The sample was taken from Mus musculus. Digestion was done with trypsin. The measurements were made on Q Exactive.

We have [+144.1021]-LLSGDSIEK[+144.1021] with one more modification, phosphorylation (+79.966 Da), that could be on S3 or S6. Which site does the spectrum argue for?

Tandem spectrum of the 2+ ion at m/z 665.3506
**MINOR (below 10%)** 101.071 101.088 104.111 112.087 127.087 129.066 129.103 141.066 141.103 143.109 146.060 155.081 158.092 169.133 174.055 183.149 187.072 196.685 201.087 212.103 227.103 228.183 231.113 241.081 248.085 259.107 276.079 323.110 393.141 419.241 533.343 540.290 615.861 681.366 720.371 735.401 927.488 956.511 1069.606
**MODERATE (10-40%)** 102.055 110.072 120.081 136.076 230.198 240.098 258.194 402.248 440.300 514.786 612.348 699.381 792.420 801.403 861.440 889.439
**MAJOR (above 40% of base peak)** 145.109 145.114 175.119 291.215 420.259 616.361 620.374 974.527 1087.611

With the modification on S3 there is a fit to y4 at 620.374, y5 at 735.401 and y6 at 792.420; with it on S6 there is not. The site is S3, and the peptide is written [+144.1021]-LLS[+79.9663]GDSIEK[+144.1021].

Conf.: confident, 99%
Fragment assignments:
102.055 Imm-E
145.109 intact tag
230.198 a1
258.194 b1
291.215 y1
402.248 y2-H2O
420.259 y2
440.300 b3-H3PO4
533.343 y3
612.348 b5-H3PO4
616.361 prec-H3PO4++
620.374 y4
699.381 b6-H3PO4
735.401 y5
792.420 y6
861.440 y7-H3PO4
974.527 y8-H3PO4